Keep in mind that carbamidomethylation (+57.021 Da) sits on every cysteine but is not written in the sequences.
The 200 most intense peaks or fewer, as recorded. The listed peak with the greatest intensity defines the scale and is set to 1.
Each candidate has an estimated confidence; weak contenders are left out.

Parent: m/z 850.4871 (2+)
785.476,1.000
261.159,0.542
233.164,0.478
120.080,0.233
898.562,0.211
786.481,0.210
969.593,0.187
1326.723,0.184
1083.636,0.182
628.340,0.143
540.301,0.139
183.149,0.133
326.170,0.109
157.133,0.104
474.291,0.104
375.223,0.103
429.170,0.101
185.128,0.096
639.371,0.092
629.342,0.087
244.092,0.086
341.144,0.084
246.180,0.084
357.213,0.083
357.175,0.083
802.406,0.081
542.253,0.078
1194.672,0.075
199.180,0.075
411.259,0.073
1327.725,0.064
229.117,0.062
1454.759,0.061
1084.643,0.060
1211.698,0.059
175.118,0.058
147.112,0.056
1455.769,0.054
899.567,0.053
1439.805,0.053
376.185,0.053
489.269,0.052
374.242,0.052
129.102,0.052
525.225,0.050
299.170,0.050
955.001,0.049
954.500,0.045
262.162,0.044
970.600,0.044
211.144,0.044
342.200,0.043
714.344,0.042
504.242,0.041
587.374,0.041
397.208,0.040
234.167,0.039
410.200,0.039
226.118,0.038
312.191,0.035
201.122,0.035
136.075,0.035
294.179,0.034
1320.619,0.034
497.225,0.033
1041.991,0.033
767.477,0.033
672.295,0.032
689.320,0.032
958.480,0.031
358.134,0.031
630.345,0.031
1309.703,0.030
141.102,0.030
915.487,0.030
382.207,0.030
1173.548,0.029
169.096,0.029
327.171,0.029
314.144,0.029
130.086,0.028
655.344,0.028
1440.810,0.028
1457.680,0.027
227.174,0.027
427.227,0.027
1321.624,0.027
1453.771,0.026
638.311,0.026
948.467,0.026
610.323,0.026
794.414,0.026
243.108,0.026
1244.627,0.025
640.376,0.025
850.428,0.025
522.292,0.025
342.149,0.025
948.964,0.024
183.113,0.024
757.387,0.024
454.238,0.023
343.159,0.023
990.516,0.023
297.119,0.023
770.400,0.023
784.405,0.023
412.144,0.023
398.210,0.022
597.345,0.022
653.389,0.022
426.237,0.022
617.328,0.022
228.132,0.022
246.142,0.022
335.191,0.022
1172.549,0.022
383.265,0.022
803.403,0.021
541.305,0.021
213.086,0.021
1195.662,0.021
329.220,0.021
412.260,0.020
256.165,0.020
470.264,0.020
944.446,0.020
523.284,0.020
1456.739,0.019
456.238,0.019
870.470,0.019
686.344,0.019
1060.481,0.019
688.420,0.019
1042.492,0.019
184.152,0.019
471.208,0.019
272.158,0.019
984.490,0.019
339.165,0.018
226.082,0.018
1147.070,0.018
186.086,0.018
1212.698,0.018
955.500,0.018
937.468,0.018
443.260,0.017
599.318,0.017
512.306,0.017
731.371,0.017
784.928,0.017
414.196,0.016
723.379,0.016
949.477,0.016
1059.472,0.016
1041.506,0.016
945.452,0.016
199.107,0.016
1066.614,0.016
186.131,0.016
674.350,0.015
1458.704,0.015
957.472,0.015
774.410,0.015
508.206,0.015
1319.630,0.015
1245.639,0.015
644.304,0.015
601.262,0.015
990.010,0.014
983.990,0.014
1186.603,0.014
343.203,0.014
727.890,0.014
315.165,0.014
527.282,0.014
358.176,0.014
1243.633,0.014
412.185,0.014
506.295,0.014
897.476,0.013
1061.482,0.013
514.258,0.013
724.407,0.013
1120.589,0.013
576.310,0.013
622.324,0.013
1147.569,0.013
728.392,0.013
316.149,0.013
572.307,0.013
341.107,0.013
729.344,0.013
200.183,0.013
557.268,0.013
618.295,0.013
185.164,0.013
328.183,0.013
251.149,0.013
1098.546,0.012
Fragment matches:
| m/z | ion |
|---|---|
| 147.112 | y1 |
| 246.180 | y2 |
| 375.223 | y3 |
| 474.291 | y4 |
| 587.374 | y5 |
| 688.420 | y6 |
| 785.476 | y7 |
| 898.562 | y8 |
| 969.593 | y9 |
| 1083.636 | y10 |
| 1211.698 | y11 |
| 1326.723 | y12 |
| 1439.805 | y13 |
| 261.159 | b2 |
| 374.242 | b3 |
| 489.269 | b4 |
| 617.328 | b5 |
| 731.371 | b6 |
| 802.406 | b7 |
| 915.487 | b8 |
| 129.102 | y1-18 |
| 130.086 | y1-17 |
| 357.213 | y3-18 |
| 1066.614 | y10-17 |
| 1194.672 | y11-17 |
| 597.345 | y11-18^2 |
| 1309.703 | y12-17 |
| 784.928 | y14-18^2 |
| 599.318 | b5-18 |
| 714.344 | b6-17 |
| 897.476 | b8-18 |
| 233.164 | a2 |
| 774.410 | a7 |
| 157.133 | internal-AI-28 |
| 183.149 | internal-IP-28 |
| 185.128 | internal-AI |
| 186.086 | internal-NA |
| 199.107 | internal-PT |
| 201.122 | internal-ID-28 |
| 211.144 | internal-IP |
| 229.117 | internal-ID |
| 243.108 | internal-QN |
| 244.092 | internal-DQ |
| 294.179 | internal-IPT-18 |
| 299.170 | internal-NAI |
| 312.191 | internal-IPT |
| 314.144 | internal-QNA |
| 328.183 | internal-VEV |
| 342.200 | internal-LVE |
| 357.175 | internal-IDQ |
| 358.134 | internal-DQN |
| 376.185 | internal-FID |
| 411.259 | internal-PTLV |
| 427.227 | internal-QNAI |
| 429.170 | internal-DQNA |
| 504.242 | internal-FIDQ |
| 540.301 | internal-PTLVE |
| 639.371 | internal-PTLVEV |
| 120.080 | imm. F |
| 184.152 | internal-IP-28+i |
| 186.131 | internal-AI+i |
| 234.167 | a2+i |
| 262.162 | b2+i |
| 343.203 | internal-LVE+i |
| 358.176 | internal-IDQ+i |
| 412.260 | internal-PTLV+i |
| 541.305 | internal-PTLVE+i |
| 640.376 | internal-PTLVEV+i |
| 786.481 | y7+i |
| 803.403 | b7+i |
| 899.567 | y8+i |
| 970.600 | y9+i |
| 1084.643 | y10+i |
| 1212.698 | y11+i |
| 1327.725 | y12+i |
| 1440.810 | y13+i |
Possible peptides: {"LFIDQNAIPTLVEVK": "very strong"}
Mods: none
Elemental formula: C79H130N18O23
Theoretical neutral mass: 1698.9556 Da
Explained intensity: 67%
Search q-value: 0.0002
Order not fixed by the main ion series: L1-F2

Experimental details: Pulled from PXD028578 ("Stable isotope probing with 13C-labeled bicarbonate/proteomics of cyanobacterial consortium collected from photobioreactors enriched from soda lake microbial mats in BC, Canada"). The biological source of the sample is Phormidium sp. OSCR. The sample: material: cell pellet; treatment: 13C-bicarbonate (2% 13C); setting: stirred photobioreactor, 16:8 h light:dark. Digest: trypsin. Spectra from Q Exactive, fragmentation method HCD.